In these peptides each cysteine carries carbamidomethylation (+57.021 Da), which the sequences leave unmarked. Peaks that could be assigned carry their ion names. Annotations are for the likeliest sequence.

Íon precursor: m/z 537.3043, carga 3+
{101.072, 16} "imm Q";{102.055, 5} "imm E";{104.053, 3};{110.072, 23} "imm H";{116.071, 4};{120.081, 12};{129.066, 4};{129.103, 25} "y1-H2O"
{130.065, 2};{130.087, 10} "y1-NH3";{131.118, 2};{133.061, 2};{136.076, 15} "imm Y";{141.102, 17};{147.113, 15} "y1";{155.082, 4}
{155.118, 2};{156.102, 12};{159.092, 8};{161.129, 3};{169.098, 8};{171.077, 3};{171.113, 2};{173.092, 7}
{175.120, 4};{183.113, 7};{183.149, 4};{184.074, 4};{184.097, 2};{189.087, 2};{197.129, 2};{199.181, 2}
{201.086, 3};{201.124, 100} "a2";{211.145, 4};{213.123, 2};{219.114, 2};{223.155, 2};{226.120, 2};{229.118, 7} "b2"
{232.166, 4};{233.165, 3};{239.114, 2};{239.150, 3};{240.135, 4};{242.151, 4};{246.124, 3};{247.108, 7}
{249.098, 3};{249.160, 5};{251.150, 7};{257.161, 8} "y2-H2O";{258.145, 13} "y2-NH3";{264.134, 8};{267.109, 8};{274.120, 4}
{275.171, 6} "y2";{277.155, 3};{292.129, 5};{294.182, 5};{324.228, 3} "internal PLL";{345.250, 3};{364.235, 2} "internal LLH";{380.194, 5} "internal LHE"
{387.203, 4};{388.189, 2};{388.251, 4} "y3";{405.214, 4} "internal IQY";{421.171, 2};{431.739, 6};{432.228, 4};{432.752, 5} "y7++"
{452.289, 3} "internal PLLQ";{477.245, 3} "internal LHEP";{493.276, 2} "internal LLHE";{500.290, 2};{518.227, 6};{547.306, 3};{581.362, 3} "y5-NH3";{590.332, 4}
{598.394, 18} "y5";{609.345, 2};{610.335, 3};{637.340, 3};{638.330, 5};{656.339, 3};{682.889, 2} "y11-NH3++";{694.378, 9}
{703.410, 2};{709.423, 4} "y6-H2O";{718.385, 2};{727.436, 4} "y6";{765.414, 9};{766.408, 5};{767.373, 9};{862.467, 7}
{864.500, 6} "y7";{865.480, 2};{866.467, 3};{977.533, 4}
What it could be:
#1 DIQYLLHEPLLQK [0.99]
Modifications: none
Elemental formula: C75H120N18O21
Bonds covered: 7 of 12
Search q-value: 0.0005
Stretches of unproven order: D1-I2, Q3-L6, P9-L10

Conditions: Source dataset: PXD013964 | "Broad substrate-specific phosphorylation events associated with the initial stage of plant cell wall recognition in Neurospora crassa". Species sampled: Neurospora crassa. Experimental condition: strain: FGSC 2489; genotype: wild type; medium: Vogel's salts, pre-grown on 2% sucrose; treatment: D-galacturonic acid + L-rhamnose; dose: 1 mM each; time: 2 minute. Protease: trypsin. Acquired on Q Exactive.